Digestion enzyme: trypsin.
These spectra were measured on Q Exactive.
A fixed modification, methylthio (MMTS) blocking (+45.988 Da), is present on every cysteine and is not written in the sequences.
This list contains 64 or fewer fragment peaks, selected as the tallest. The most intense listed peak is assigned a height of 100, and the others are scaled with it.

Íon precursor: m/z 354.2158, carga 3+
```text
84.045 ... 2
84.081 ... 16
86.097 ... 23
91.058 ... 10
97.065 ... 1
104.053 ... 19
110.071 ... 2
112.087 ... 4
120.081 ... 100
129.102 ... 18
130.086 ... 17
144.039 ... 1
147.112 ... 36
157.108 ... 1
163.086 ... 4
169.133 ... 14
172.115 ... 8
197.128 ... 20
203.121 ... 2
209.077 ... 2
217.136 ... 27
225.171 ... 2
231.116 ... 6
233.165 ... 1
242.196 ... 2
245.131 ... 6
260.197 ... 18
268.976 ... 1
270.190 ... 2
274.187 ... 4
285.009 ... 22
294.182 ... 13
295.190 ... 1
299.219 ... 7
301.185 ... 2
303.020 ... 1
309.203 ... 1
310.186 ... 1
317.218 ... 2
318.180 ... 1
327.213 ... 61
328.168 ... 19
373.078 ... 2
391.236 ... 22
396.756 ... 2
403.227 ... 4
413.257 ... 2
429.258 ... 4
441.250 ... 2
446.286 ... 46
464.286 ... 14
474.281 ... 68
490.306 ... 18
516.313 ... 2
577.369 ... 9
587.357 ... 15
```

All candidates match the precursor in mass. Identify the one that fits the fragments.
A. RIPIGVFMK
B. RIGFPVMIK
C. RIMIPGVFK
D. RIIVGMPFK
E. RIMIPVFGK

The answer is B. Matched ions (b and y): 2 for A, 9 for B, 4 for C, 4 for D and 3 for E.

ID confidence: 99%
Fragment annotation: imm. K-NH3 = 84.081, imm. L/I = 86.097, imm. M = 104.053, imm. R-NH3 = 112.087, imm. F = 120.081, y1-H2O+ = 129.102, y1-NH3+ = 130.086, y1+ = 147.112, int PV-CO = 169.133, int PV = 197.128, int VM-CO = 203.121, int MI-CO = 217.136, int VM = 231.116, a2+ = 242.196, int MI = 245.131, y2+ = 260.197, b2+ = 270.190, y5++ = 294.182, a3+ = 299.219, b3-H2O+ = 309.203, b3-NH3+ = 310.186, int IGF = 318.180, b3+ = 327.213, int PVM = 328.168, y3+ = 391.236, int PVMI = 441.250, a4+ = 446.286, b4+ = 474.281, y4+ = 490.306, y5+ = 587.357